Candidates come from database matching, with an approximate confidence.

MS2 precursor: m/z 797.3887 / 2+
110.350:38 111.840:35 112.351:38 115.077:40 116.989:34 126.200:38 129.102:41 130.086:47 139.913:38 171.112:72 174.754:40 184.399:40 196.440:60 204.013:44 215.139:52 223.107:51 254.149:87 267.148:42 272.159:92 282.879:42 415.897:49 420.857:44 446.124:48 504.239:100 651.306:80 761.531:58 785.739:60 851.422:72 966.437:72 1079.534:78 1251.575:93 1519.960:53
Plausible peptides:
- GLTAGDLDSIFNQDK 0.99
Error: -3.4 ppm
Matched intensity: 46%
Bond coverage: 7 of 14
Protein: Rab11 family-interacting protein 1-like (rab11fip1a, A0A671U9P5)
Location: 950-964
Species: Sparus aurata
Interpreted peaks:
110.350 38 n/a
111.840 35 n/a
112.351 38 n/a
115.077 40 n/a
116.989 34 n/a
126.200 38 n/a
129.102 41 y1-H2O
130.086 47 y1-NH3
139.913 38 n/a
171.112 72 b2
174.754 40 n/a
184.399 40 n/a
196.440 60 n/a
204.013 44 n/a
215.139 52 int(LT)
223.107 51 n/a
254.149 87 b3-H2O
267.148 42 n/a
272.159 92 b3
282.879 42 n/a
415.897 49 n/a
420.857 44 n/a
446.124 48 n/a
504.239 100 y4
651.306 80 y5
761.531 58 n/a
785.739 60 n/a
851.422 72 y7
966.437 72 n/a
1079.534 78 y9
1251.575 93 y11
1519.960 53 n/a

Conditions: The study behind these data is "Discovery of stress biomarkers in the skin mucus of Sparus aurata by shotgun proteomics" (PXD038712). Organism of origin: Sparus aurata. Conditions of this sample: material: skin mucus; treatment: hypoxia. Digestion: trypsin. Instrument used: Q Exactive.